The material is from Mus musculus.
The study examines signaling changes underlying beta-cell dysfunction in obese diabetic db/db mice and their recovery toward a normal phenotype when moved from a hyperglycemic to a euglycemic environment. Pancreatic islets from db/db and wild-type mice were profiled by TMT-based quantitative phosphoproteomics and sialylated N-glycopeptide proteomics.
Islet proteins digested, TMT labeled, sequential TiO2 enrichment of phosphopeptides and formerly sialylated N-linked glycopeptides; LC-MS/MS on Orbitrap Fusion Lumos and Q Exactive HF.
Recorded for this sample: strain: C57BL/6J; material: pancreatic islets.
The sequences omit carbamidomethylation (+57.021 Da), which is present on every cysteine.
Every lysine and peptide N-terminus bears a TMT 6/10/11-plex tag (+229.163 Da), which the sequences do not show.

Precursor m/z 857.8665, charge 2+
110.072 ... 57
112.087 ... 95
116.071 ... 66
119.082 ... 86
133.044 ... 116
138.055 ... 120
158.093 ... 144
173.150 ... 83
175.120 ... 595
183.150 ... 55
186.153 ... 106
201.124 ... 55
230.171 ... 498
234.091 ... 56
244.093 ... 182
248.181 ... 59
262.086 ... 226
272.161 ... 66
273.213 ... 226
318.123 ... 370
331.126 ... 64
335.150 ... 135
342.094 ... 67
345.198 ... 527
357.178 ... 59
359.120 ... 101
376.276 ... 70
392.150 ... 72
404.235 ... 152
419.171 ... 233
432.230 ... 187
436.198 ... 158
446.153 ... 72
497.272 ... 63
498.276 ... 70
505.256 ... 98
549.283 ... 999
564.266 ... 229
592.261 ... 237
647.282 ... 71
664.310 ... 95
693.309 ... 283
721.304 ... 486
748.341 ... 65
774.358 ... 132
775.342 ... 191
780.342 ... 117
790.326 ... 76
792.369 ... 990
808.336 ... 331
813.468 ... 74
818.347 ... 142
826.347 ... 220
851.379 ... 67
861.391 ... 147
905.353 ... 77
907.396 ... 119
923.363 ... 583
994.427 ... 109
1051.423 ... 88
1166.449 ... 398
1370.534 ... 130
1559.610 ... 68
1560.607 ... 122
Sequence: DSCESN(deam)QN(deam)ITCR [very strong]
Modifications: deamidation on N6 and deamidation on N8 | Formula: C62[13C]4H108N19[15N]O29S2 | Theoretical neutral mass: 1713.7137 Da | Neutral mass: 1713.718 Da
Identified fragments:
- 175.120: y1+
- 335.150: y2+
- 436.198: y3+
- 549.283: y4+
- 664.310: y5+
- 792.369: y6+
- 907.396: y7+
- 994.427: y8+
- 1370.534: y11+
- 345.198: b1+
- 432.230: b2+
- 592.261: b3+
- 721.304: b4+
- 808.336: b5+
- 923.363: b6+
- 1051.423: b7+
- 1166.449: b8+
- 158.093: y1-NH3+
- 318.123: y2-NH3+
- 419.171: y3-NH3+
- 647.282: y5-NH3+
- 774.358: y6-H2O+
- 775.342: y6-NH3+
- 790.326: b5-H2O+
- 905.353: b6-H2O+
- 404.235: a2+
- 564.266: a3+
- 693.309: a4+
- 780.342: a5+
- 234.091: int(TC-CO)
- 244.093: int(N(deam)Q)
- 262.086: int(TC)
- 331.126: int(SN(deam)Q)
- 357.178: int(QN(deam)I)
- 359.120: int(N(deam)QN(deam))
- 446.153: int(SN(deam)QN(deam))
- 112.087: immonium R-NH3
- 133.044: immonium C(cam)
- 230.171: whole tag